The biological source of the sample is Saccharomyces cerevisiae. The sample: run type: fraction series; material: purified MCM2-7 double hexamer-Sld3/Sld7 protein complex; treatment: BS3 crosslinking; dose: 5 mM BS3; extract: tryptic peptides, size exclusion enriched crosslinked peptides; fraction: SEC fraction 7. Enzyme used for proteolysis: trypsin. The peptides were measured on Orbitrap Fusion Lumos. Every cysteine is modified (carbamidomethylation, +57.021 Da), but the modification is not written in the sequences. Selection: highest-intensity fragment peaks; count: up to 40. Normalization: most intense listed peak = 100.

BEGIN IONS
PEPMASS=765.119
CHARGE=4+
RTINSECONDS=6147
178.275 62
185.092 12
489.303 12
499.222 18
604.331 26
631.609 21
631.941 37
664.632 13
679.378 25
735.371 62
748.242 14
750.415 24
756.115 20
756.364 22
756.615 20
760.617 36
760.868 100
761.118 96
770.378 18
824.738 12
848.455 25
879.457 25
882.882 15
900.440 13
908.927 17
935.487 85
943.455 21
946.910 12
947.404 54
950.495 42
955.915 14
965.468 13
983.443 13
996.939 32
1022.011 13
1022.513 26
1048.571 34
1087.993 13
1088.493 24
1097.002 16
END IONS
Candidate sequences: {"QTEDLYHQLLNYPQEVISIMDQTIK, carrying a calcium ion in place of two protons (+37.947 Da) at an undetermined site": "90%"}
From protein: DNA replication licensing factor MCM4 (MCM4, P30665)
Protein positions: 253-277
Fragment annotation: {"y4": 489.303, "b8-H2O²⁺": 499.222, "y5": 604.331, "y6": 735.371, "precursor-H2O⁴⁺": 760.617, "precursor-NH3⁴⁺": 760.868, "precursor-NH3⁴⁺ M+1": 761.118, "y13²⁺": 770.378, "y7": 848.455, "y22³⁺": 900.440, "y15²⁺": 908.927, "y8": 935.487, "y23³⁺": 943.455, "b15-H2O²⁺": 946.910, "b15-NH3²⁺": 947.404, "b15²⁺": 955.915, "y16²⁺": 965.468, "b16-NH3²⁺": 996.939, "y17²⁺": 1022.011, "y17²⁺ M+1": 1022.513, "y9": 1048.571, "b18-NH3²⁺": 1097.002}